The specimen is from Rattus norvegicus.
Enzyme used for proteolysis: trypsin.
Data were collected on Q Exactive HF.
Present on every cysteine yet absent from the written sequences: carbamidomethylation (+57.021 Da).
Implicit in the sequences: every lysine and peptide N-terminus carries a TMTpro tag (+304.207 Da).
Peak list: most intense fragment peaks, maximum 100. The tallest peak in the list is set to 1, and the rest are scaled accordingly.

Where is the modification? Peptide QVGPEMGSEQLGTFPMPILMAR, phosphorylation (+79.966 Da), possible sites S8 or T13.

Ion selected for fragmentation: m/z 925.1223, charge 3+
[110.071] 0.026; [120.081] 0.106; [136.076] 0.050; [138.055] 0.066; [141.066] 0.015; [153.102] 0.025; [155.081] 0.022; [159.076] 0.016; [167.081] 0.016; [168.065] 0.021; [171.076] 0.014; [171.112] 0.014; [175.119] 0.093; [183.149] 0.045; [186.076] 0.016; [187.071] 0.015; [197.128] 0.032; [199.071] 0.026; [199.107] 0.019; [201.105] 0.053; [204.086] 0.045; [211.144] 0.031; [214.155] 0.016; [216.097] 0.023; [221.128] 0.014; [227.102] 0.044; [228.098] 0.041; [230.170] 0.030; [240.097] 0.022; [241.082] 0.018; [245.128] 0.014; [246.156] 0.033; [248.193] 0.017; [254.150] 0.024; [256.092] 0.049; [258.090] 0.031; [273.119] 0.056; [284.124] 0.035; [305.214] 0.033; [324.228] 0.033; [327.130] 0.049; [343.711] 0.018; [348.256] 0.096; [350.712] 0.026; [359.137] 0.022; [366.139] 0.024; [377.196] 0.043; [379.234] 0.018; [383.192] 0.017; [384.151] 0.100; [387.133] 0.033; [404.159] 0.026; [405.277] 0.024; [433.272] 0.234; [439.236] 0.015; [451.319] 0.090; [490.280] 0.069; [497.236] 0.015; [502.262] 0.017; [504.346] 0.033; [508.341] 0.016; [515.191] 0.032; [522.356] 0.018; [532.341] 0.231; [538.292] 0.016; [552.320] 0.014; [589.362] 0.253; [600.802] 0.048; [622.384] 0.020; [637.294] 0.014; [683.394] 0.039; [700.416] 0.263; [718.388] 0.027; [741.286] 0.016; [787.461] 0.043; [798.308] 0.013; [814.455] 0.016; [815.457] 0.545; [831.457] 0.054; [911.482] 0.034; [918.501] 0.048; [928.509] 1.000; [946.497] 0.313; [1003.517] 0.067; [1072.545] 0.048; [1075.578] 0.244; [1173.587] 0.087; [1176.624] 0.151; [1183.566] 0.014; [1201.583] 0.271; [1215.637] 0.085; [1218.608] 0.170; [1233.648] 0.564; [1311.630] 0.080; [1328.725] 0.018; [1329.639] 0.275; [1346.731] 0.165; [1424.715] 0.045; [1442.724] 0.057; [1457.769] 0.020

The modification must be on S8, not on T13, to fit y10 at 1176.624, y11 at 1233.648 and y12 at 1346.731. The residue carrying it is S8: QVGPEMGS[Phospho]EQLGTFPMPILMAR.

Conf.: 0.99
Marked peaks:
928.51 → y8
1233.65 → y11
815.46 → b5
946.50 → b6
1329.64 → b10-98
1201.58 → b9-98
700.42 → y6
589.36 → b3
1075.58 → y9
433.27 → b1
532.34 → b2
1346.73 → y12
1176.62 → y10
120.08 → immonium F
175.12 → y1
1215.64 → y11-18
490.28 → y4
1003.52 → b7
1442.72 → b11-98
831.46 → y7
918.50 → a6
1072.55 → b8-98
183.15 → int PI-28
227.10 → int PE
377.20 → y3
787.46 → a5
683.39 → y6-17
284.12 → int GPE
911.48 → y8-17
324.23 → int PIL
246.16 → y2
504.35 → a2
305.21 → whole tag
211.14 → int PI
350.71 → y6(2+)
405.28 → a1
254.15 → int VGP
155.08 → int GP
1457.77 → y13-17
199.11 → int PE-28
1328.73 → y12-18
383.19 → int VGPE
538.29 → y9(2+)
159.08 → int GT
439.24 → int PMPI
141.07 → int GT-18
171.11 → int LG
552.32 → int PMPIL
245.13 → int FP